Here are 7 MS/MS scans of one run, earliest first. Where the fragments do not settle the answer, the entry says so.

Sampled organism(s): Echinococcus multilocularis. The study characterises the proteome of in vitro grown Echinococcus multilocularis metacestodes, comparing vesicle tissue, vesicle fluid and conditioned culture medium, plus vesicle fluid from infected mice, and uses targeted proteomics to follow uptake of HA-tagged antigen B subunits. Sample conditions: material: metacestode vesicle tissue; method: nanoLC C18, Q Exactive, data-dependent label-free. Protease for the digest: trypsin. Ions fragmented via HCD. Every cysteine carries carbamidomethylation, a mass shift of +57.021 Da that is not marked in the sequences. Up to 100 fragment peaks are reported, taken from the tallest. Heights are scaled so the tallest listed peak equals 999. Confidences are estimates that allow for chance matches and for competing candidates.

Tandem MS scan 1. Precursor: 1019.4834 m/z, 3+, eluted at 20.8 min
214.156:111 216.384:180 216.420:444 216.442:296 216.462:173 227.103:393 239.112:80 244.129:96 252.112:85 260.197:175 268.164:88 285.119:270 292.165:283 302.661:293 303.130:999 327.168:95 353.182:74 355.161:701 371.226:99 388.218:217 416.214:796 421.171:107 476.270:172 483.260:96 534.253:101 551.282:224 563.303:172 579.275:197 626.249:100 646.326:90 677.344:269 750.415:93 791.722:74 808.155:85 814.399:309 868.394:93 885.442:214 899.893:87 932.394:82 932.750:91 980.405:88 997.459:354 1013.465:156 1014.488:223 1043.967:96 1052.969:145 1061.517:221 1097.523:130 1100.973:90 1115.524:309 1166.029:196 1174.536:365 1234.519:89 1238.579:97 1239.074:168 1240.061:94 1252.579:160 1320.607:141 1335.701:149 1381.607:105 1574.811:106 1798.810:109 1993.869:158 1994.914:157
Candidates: {"SSQIYKPEQPVASEEEHTEAHNSSELK via the M+2 peak": 0.99}
Modified residues: none; Calculated mass: 3053.4214 Da; Intensity explained: 64%; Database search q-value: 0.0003; From protein: Expressed conserved protein (EmuJ_001101300, A0A068YMG2); Protein's organism: Echinococcus multilocularis; Neutral mass: 3055.428 Da (M+2 peak)
Annotation:
mz,ion
260.20,y(2)
476.27,y(4)
563.30,y(5)
677.34,y(6)
814.40,y(7)
885.44,y(8)
1014.49,y(9)
1115.52,y(10)
1252.58,y(11)
997.46,y(18)(2+)
1174.54,y(21)(2+)
1238.58,y(22)(2+)
303.13,b(3)
416.21,b(4)
579.28,b(5)
1061.52,b(9)
371.23,y(3)-H2O
1097.52,y(10)-H2O
1052.97,y(19)-NH3(2+)
1166.03,y(21)-NH3(2+)
285.12,b(3)-H2O
388.22,a(4)
551.28,a(5)
227.10,internal PE
239.11,internal HT
268.16,internal PVA
292.17,internal YK
355.16,internal PEQ
1239.07,y(22)(2+)+i

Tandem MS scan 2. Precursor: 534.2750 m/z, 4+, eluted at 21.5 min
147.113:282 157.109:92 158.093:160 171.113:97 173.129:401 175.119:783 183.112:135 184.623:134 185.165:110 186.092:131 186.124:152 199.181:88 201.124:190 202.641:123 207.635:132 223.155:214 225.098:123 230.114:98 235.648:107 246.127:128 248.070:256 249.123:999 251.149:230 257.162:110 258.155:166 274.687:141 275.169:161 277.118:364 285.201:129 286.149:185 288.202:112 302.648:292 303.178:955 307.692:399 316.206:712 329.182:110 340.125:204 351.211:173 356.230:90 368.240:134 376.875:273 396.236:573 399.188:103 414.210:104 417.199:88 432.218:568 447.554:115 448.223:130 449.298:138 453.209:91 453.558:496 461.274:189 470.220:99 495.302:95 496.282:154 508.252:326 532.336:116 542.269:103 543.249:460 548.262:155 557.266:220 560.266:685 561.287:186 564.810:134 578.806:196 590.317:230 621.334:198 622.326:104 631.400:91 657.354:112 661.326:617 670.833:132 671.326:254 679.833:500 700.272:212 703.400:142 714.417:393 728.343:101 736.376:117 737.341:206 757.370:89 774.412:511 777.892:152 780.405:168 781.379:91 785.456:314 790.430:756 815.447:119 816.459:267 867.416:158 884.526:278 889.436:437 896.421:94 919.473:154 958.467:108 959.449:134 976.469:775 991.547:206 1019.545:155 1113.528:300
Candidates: {"RKFQVSCIHSDLTQEQR via the M+2 peak": 0.99}
Modified residues: only the fixed ones; Calculated mass: 2131.0593 Da; Intensity explained: 41%; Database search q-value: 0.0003; From protein: RNA helicase (EmuJ_000150000, A0A087VZF6); Protein's organism: Echinococcus multilocularis; Neutral mass: 2133.071 Da (M+2 peak)
Annotation:
mz,ion
175.12,y(1)
303.18,y(2)
432.22,y(3)
661.33,y(5)
774.41,y(6)
889.44,y(7)
976.47,y(8)
1113.53,y(9)
557.27,y(9)(2+)
737.34,y(12)(2+)
285.20,b(2)
1019.55,b(8)
578.81,b(9)(2+)
622.33,b(10)(2+)
679.83,b(11)(2+)
453.56,b(11)(3+)
736.38,b(12)(2+)
157.11,y(1)-H2O
158.09,y(1)-NH3
286.15,y(2)-NH3
414.21,y(3)-H2O
542.27,y(4)-H2O
543.25,y(4)-NH3
958.47,y(8)-H2O
959.45,y(8)-NH3
548.26,y(9)-H2O(2+)
728.34,y(12)-H2O(2+)
207.64,b(3)-H2O(2+)
670.83,b(11)-H2O(2+)
671.33,b(11)-NH3(2+)
777.89,b(13)-H2O(2+)
991.55,a(8)
340.13,internal HSD
417.20,internal SDLT
453.21,internal IHSD

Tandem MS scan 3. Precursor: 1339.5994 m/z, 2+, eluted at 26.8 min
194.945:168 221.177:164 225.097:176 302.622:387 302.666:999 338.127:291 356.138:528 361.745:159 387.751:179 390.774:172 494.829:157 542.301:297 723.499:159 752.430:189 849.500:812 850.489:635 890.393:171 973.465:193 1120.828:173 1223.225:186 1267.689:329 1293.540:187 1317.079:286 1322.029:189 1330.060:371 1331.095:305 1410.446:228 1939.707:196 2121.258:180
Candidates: {"SMHSCESCNTTDNFRPPLPVGNR via the M+2 peak": 0.50, "SMHSCESCNTTDN[+0.9840]FRPPLPVGNR via the M+1 peak": 0.10, "none of these": 0.40}
The extra dalton could be deamidation or an isotope peak.
Neutral mass: 2677.184 Da (M+2 peak)
Annotation, assuming the first:
mz,ion
542.30,y(5)
752.43,y(7)
849.50,y(8)
356.14,b(3)
1410.45,b(12)
338.13,b(3)-H2O
1330.06,p-NH3(2+)

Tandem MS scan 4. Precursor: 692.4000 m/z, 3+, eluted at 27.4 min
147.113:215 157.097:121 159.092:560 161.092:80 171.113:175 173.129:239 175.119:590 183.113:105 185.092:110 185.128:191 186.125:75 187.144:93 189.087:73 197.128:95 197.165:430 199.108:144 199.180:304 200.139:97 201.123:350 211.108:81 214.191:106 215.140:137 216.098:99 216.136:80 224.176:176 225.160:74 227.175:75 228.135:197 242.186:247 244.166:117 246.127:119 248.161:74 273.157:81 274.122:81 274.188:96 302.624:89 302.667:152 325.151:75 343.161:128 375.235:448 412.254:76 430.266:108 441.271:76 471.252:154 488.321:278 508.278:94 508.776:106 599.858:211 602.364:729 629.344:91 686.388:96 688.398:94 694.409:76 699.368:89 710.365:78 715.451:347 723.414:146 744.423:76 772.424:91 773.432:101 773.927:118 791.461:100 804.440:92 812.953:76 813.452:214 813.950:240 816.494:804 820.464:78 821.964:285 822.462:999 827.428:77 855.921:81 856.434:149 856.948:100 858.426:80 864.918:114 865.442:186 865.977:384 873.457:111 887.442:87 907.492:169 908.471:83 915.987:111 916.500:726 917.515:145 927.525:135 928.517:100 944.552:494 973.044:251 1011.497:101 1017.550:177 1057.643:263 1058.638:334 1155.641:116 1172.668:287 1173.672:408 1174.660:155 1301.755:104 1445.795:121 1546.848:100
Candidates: {"KITSPTGSKDLQTINITVR via the M+3 peak": 0.95}
Modified residues: none; Calculated mass: 2071.1637 Da; Intensity explained: 49%; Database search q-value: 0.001; From protein: Prohibitin (EmuJ_000435200, A0A068XY19); Protein's organism: Echinococcus multilocularis; Neutral mass: 2074.178 Da (M+3 peak)
Annotation:
mz,ion
175.12,y(1)
274.19,y(2)
375.24,y(3)
488.32,y(4)
602.36,y(5)
715.45,y(6)
816.49,y(7)
944.55,y(8)
1057.64,y(9)
1172.67,y(10)
694.41,y(12)(2+)
773.43,y(14)(2+)
821.96,y(15)(2+)
915.99,y(17)(2+)
242.19,b(2)
430.27,b(4)
772.42,b(8)
508.28,b(10)(2+)
927.53,y(8)-NH3
1155.64,y(10)-NH3
812.95,y(15)-H2O(2+)
813.45,y(15)-NH3(2+)
907.49,y(17)-NH3(2+)
224.18,b(2)-H2O
225.16,b(2)-NH3
412.25,b(4)-H2O
214.19,a(2)
744.42,a(8)
273.16,internal GSK
343.16,internal SPTG
508.78,b(10)(2+)+i
773.93,y(14)(2+)+i
813.95,y(15)-NH3(2+)+i
822.46,y(15)(2+)+i
1058.64,y(9)+i
1173.67,y(10)+i

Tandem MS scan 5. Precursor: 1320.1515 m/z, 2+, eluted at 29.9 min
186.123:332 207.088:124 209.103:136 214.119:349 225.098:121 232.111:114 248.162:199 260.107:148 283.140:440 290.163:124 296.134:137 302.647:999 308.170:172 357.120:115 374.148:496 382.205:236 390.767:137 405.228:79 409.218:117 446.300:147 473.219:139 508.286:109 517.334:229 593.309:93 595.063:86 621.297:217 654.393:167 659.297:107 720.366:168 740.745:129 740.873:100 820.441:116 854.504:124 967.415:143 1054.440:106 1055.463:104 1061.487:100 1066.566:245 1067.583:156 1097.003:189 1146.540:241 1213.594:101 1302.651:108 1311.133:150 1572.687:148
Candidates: {"NVCVWGNHSN[+0.9840]KQFPDLSHAVVTK via the M+1 peak": 0.50, "NVCVWGNHSNKQ[+0.9840]FPDLSHAVVTK via the M+1 peak": 0.25, "NVCVWGN[+0.9840]HSNKQFPDLSHAVVTK via the M+1 peak": 0.10}
From protein: Malate dehydrogenase, cytoplasmic (EmuJ_000417100, A0A068Y451); Protein's organism: Echinococcus multilocularis; Neutral mass: 2638.288 Da (M+1 peak)
Annotation, assuming the first:
mz,ion
248.16,y(2)
446.30,y(4)
517.33,y(5)
654.39,y(6)
854.50,y(8)
214.12,b(2)
374.15,b(3)
473.22,b(4)
659.30,b(5)
967.42,b(8)
1054.44,b(9)
1572.69,b(13)
1061.49,b(18)(2+)
1097.00,b(19)(2+)
1146.54,b(20)(2+)
357.12,b(3)-NH3
186.12,a(2)
1311.13,p-NH3(2+)
207.09,internal HS-H2O
209.10,internal HA
225.10,internal HS
232.11,internal VC-CO
260.11,internal VC
296.13,internal SHA
308.17,internal HAV
409.22,internal LSHA
621.30,internal PDLSHA

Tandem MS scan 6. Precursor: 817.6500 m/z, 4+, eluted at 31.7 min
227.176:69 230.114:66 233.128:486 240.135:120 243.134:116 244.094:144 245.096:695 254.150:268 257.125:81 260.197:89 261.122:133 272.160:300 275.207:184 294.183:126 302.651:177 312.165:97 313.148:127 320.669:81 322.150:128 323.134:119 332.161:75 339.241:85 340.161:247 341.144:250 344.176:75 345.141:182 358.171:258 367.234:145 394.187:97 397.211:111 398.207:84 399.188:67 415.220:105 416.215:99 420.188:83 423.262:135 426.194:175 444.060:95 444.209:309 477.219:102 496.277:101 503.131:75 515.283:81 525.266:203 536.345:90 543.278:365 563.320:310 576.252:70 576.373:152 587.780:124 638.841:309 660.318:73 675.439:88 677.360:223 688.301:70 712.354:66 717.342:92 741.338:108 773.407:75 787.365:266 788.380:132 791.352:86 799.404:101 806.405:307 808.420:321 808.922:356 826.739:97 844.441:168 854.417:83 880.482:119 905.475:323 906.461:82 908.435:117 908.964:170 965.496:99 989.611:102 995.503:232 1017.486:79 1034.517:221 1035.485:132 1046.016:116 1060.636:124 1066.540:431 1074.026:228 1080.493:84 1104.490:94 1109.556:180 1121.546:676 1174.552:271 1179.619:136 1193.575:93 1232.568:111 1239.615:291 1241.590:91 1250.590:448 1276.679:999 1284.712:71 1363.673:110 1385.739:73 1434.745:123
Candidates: {"VTGADVPM[+15.9949]PYAGCLEAACTSHASNIVTTVKK via the M+3 peak": 0.99}
Modified residues: oxidation on M8; Calculated mass: 3263.5625 Da; Intensity explained: 26%; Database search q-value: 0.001; From protein: Pyruvate dehydrogenase E1 component subunit beta (EmuJ_000956200, A0A068YHS6); Protein's organism: Echinococcus multilocularis; Neutral mass: 3266.571 Da (M+3 peak)
Annotation:
mz,ion
275.21,y(2)
576.37,y(5)
675.44,y(6)
989.61,y(9)
1060.64,y(10)
1284.71,y(12)
773.41,y(14)(2+)
808.92,y(15)(2+)
844.44,y(16)(2+)
908.96,y(17)(2+)
965.50,y(18)(2+)
1074.03,y(20)(2+)
1109.56,y(21)(2+)
1239.62,y(23)(2+)
826.74,y(23)(3+)
444.21,b(5)
543.28,b(6)
787.37,b(8)
240.14,b(3)-H2O
426.19,b(5)-H2O
525.27,b(6)-H2O
416.22,a(5)
515.28,a(6)
230.11,internal TGA
244.09,internal GAD
332.16,internal PYA
345.14,internal TGAD
576.25,internal PM[+15.9949]PYA

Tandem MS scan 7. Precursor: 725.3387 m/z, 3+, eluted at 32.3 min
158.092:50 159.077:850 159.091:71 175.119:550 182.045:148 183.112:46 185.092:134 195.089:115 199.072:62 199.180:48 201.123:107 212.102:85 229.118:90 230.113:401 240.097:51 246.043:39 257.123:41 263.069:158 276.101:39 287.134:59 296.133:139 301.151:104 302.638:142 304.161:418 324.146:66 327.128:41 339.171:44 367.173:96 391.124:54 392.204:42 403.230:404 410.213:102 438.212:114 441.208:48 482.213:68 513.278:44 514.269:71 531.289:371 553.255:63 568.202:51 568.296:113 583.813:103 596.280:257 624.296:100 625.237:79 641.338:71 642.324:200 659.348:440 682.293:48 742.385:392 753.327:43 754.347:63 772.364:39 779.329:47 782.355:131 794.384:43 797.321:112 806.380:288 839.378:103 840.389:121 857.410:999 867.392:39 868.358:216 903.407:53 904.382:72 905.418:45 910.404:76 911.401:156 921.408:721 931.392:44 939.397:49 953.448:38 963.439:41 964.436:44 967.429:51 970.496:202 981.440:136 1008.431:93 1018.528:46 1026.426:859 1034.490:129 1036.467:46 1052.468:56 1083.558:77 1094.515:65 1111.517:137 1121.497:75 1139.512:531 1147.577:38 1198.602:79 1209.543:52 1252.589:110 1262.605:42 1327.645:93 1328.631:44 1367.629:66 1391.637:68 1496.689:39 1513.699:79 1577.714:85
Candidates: {"SAAATGHWEDLIDM[+15.9949]QQVER via the M+1 peak": 0.99}
Modified residues: oxidation on M14; Calculated mass: 2171.9906 Da; Intensity explained: 75%; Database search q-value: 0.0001; From protein: Annexin (EmuJ_000041300, A0A087VX61); Protein's organism: Echinococcus multilocularis; Neutral mass: 2172.994 Da (M+1 peak)
Annotation:
mz,ion
175.12,y(1)
304.16,y(2)
403.23,y(3)
531.29,y(4)
659.35,y(5)
806.38,y(6)
921.41,y(7)
1034.49,y(8)
1147.58,y(9)
1262.61,y(10)
1391.64,y(11)
1577.71,y(12)
159.08,b(2)
230.11,b(3)
301.15,b(4)
596.28,b(7)
782.36,b(8)
911.40,b(9)
1026.43,b(10)
1139.51,b(11)
1252.59,b(12)
1367.63,b(13)
158.09,y(1)-NH3
287.13,y(2)-NH3
513.28,y(4)-H2O
641.34,y(5)-H2O
642.32,y(5)-NH3
742.39,y(6)-CH4SO
857.41,y(7)-CH4SO
903.41,y(7)-H2O
904.38,y(7)-NH3
970.50,y(8)-CH4SO
1198.60,y(10)-CH4SO
1327.65,y(11)-CH4SO
963.44,y(16)-H2O(2+)
212.10,b(3)-H2O
441.21,b(6)-H2O
1121.50,b(11)-H2O
1111.52,a(11)
195.09,internal GH
201.12,internal DL-CO
229.12,internal DL
257.12,internal QQ
263.07,internal DM[+15.9949]
276.10,internal M[+15.9949]Q
296.13,internal TGH
324.15,internal HW
367.17,internal ATGH
482.21,internal TGHW
159.09,imm(W)